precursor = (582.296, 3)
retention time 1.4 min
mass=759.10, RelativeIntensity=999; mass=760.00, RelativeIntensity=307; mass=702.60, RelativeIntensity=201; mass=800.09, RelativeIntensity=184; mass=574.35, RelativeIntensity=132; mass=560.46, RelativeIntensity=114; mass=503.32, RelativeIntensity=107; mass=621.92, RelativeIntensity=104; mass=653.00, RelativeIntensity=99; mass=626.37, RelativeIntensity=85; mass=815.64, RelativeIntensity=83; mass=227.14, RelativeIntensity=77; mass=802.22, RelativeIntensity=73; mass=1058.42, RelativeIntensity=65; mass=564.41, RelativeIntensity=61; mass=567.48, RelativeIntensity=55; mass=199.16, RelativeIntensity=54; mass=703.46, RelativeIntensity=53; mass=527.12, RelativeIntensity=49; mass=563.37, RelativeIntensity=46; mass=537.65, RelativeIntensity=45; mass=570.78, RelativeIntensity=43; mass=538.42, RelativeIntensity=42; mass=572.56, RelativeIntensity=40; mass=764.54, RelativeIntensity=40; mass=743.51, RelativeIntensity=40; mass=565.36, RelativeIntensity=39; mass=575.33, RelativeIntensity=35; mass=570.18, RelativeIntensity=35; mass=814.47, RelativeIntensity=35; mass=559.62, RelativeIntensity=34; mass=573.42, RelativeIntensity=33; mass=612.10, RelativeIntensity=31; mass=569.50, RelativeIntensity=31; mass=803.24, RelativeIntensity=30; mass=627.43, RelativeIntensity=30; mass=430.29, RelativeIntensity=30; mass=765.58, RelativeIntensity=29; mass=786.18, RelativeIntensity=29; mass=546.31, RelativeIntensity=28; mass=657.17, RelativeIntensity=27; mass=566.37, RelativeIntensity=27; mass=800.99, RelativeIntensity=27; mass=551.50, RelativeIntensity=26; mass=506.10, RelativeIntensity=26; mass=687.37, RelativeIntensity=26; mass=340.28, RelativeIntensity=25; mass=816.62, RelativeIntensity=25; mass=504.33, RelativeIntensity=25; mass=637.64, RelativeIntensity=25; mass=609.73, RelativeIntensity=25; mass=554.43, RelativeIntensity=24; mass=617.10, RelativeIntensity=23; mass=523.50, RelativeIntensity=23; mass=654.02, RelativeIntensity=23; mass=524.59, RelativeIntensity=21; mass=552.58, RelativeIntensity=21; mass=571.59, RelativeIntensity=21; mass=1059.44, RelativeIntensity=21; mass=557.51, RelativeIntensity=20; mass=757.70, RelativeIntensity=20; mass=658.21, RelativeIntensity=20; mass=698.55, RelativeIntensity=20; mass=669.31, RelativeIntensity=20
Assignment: AAGAE(me)LVGMEDLADQIK
Reliability: 35%
Fragment matches:
ion	m/z
y4	503.32
y4 isotope	504.33
y10 2+	560.46
y5	574.35
y5 isotope	575.33
b13 2+	621.92
b7	626.37
b7 isotope	627.43
y6	687.37
b16 2+	800.09
b9	814.47
b11	1058.42
b11 isotope	1059.44

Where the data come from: The proteins were cleaved with trypsin. Analysis was carried out on LTQ Orbitrap Velos. The fragment scans are low resolution (about ±0.5 m/z).